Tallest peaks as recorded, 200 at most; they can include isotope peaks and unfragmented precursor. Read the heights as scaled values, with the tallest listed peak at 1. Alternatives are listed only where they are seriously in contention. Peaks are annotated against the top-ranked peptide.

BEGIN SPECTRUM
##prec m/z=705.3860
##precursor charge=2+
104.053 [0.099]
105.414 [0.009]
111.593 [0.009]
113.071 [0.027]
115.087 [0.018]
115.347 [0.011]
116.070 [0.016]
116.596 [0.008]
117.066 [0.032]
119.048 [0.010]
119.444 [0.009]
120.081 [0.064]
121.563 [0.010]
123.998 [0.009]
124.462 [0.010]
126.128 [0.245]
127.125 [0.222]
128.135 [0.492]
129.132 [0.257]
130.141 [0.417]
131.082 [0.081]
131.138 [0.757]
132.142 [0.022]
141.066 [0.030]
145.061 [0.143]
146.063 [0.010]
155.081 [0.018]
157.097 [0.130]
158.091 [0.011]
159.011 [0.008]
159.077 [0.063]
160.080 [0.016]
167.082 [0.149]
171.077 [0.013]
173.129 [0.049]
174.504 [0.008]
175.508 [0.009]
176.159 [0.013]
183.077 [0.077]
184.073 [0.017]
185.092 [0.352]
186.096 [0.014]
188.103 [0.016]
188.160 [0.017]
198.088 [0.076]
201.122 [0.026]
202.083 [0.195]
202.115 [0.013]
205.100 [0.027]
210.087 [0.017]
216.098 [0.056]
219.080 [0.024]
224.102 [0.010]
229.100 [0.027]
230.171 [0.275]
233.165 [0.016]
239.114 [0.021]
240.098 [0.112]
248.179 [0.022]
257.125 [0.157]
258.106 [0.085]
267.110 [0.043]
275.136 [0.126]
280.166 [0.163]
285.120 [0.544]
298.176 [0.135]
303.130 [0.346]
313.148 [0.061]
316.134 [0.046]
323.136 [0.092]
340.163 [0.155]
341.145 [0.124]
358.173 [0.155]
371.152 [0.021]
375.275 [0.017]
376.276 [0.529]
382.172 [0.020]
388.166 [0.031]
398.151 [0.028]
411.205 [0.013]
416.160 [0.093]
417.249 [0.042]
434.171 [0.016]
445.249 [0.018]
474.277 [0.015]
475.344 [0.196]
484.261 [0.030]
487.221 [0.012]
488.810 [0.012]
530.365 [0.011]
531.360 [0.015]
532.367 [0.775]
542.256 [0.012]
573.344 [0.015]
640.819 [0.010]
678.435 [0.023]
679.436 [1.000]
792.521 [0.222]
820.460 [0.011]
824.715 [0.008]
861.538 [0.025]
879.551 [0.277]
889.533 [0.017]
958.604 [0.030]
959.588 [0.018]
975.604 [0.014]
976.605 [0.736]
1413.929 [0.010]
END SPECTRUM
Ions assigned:
  376.276 y1
  475.344 y2
  532.367 y3
  679.436 y4
  792.521 y5
  879.551 y6
  976.605 y7
  488.810 y7++
  145.061 b2
  202.083 b3
  303.130 b4
  434.171 b5
  861.538 y6-H2O
  184.073 b3-H2O
  285.120 b4-H2O
  416.160 b5-H2O
  117.066 a2
  275.136 a4
  131.082 GT-CO internal
  141.066 GT-H2O internal
  157.097 GV internal
  159.077 GT internal
  167.082 PS-H2O internal
  173.129 SI-CO internal
  185.092 PS internal
  198.088 GGT-H2O internal
  201.122 SI internal
  216.098 GGT internal
  229.100 MP internal
  280.166 PSI-H2O internal
  298.176 PSI internal
  316.134 MPS internal
  417.249 IFGV internal
  445.249 PSIF internal
  104.053 M immonium
  120.081 F immonium
  230.171 cleaved tag
  126.128 tag reporter
  127.125 tag reporter
  128.135 tag reporter
  129.132 tag reporter
  130.141 tag reporter
  131.138 tag reporter
  132.142 tag reporter isotope
  146.063 b2 isotope
  160.080 GT internal isotope
  186.096 PS internal isotope
Best hit: SGGTMPSIFGVK[TMT6plex]
Probability: 99%
Close rivals: none in contention
PTMs: a TMT 6/10/11-plex tag on K12
Precursor mass error: -0.9 ppm
Backbone bonds with an ion: 10 of 11
Observed mass: 1408.757 Da

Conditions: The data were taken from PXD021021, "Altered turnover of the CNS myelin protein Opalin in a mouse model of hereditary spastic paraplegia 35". Sample source (organism): Mus musculus. Conditions of this sample: material: brain myelin; mixed conditions: wild type and FA2H knockout at 6, 13 and 17 months. Enzyme: trypsin. Mass spectrometer: LTQ Orbitrap Velos. Processing: isotope clusters collapsed and converted to charge 1; other peaks left as measured.